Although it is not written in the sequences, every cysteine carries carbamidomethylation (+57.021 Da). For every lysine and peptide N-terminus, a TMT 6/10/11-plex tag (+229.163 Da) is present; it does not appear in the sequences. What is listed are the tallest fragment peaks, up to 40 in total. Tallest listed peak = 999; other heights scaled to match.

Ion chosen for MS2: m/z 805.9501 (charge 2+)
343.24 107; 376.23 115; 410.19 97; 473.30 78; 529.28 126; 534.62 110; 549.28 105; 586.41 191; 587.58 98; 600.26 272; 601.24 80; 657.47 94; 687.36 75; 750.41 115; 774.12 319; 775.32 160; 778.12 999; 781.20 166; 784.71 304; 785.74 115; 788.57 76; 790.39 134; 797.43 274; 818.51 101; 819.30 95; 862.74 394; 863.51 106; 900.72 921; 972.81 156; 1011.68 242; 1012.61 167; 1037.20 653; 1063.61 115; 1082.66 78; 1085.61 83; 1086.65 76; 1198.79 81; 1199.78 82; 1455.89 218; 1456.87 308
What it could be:
  DQTLSPTIISGLH (0.99)
Modifications: only the fixed ones
Precursor error: -1.4 ppm
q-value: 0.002
Source protein: Protein transport protein Sec31A (Sec31a, Q9Z2Q1)
Protein positions: 1188-1200
Taxon: Rattus norvegicus
Observed mass: 1609.886 Da
Peptide ends: one end was not made by the enzyme
Stretches of unproven order: D1-Q2, P6-I8, S10-L12
Marked peaks:
410.19  y_8-H2O^2
473.30  b_2
687.36  b_4
774.12  b_5
1037.20  y_10
1085.61  b_8
1198.79  b_9
1455.89  b_12

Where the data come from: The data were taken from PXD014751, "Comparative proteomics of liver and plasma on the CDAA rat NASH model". The biological material was derived from Rattus norvegicus. Sample conditions: strain: Han Wistar (RjHan:WI); time: 12 weeks on diet; diet: CDAA and CSAA animals mixed in one TMT plex. The digest was prepared with trypsin. Setup: Orbitrap Fusion Lumos, CID. Fragment masses are of low resolution, good to about 0.5 m/z.